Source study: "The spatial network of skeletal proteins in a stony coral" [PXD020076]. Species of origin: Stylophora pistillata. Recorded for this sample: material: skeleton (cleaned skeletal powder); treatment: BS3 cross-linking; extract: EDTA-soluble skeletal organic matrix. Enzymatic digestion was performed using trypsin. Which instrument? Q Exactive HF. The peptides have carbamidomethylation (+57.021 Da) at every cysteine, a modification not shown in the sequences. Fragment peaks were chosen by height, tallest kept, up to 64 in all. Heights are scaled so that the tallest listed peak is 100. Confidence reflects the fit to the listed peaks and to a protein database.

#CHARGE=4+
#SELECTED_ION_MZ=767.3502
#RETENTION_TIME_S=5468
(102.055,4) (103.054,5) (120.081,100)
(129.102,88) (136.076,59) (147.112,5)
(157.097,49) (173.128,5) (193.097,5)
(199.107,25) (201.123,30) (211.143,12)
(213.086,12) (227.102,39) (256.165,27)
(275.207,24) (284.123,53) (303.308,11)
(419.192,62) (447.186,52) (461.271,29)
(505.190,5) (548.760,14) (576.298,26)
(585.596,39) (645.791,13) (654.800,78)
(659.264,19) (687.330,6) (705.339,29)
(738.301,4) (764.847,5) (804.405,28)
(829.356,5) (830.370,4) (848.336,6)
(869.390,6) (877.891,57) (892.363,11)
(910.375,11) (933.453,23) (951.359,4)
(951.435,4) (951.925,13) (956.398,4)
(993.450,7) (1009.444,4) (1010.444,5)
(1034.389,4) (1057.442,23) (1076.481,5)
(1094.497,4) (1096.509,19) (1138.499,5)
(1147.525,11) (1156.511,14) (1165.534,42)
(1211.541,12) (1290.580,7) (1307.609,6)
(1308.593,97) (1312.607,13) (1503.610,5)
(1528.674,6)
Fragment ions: 102.055 [E immonium]; 120.081 [F immonium]; 129.102 [a(2)]; 136.076 [Y immonium]; 147.112 [y(1)]; 157.097 [b(2)]; 173.128 [internal VT-CO]; 199.107 [internal PE-CO]; 201.123 [internal VT]; 213.086 [internal PN[Deamidated]]; 227.102 [internal PE]; 256.165 [b(3)]; 275.207 [y(2)]; 284.123 [internal PEG]; 447.186 [internal PEGY]; 461.271 [y(4)]; 505.190 [internal PN[Deamidated]YE]; 548.760 [y(9)++]; 576.298 [y(5)]; 585.596 [y(15)+++]; 645.791 [y(11)-H2O++]; 654.800 [y(11)++]; 659.264 [internal PEGYPN[Deamidated]]; 687.330 [y(6)-H2O]; 705.339 [y(6)]; 764.847 [y(13)++]; 804.405 [y(7)]; 829.356 [y(14)++]; 877.891 [y(15)++]; 933.453 [y(8)]; 993.450 [b(9)]; 1076.481 [b(10)-H2O]; 1094.497 [b(10)]; 1096.509 [y(9)]; 1147.525 [b(11)-H2O]; 1165.534 [b(11)]; 1211.541 [y(10)]; 1290.580 [y(11)-H2O]; 1308.593 [y(11)]; 1312.607 [b(12)]; 1528.674 [y(13)]
Leading candidate: GVVTDDDKYTAFPEGYPN[Deamidated]YEVEDGEKK (very strong)
PTMs: deamidation on N18 | Calculated monoisotopic mass: 3065.3666 Da | Matched intensity: 84% | Bond coverage: 18 of 26 | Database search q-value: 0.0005 | Protein match: Uncharacterized protein (AWC38_SpisGene4534, A0A2B4SQ90) | Position in protein: 286-312 | Organism: Stylophora pistillata | Order not fixed by the main ion series: G1-V2, T4-Y9, G15-Y16, G24-E25